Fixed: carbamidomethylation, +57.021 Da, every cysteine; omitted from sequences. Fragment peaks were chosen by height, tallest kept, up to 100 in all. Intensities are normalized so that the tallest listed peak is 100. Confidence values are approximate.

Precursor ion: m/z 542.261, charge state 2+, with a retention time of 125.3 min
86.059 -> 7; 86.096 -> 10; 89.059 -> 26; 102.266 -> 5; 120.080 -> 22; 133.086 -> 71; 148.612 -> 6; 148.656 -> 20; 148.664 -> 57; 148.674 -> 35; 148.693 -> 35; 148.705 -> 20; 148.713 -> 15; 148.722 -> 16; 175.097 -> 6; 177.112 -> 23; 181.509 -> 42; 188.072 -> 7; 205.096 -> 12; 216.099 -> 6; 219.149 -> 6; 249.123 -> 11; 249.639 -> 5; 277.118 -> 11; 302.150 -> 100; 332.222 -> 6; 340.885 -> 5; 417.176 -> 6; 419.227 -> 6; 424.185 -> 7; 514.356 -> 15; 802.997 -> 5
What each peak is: 302.15: y2; 120.08: Imm-F; 205.10: y1; 277.12: b2; 249.12: a2; 424.19: b3
Best candidate: EFFVTSAPW
Reliability: 95%
Mods: none
Formula: C54H70N10O14
Monoisotopic mass: 1082.5073 Da
Explained intensity: 26%
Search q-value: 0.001
Protein match: C-terminal-binding protein 2 (CTBP2, P56545)
Residues: 360-368
Observed mass: 1082.507 Da
Peptide ends: one end was not made by the enzyme
Residues the ladder does not order: E1-F2, V4-A7

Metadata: The sample analysed here came from Homo sapiens. Sample conditions: strain: HEK293T; material: cells; genotype: overexpression of FLAG-tagged LARS; extract: anti-FLAG affinity purification, in-gel digest of LARS band. Digestion of the proteins employed trypsin. The mass spectrometer was Orbitrap Eclipse.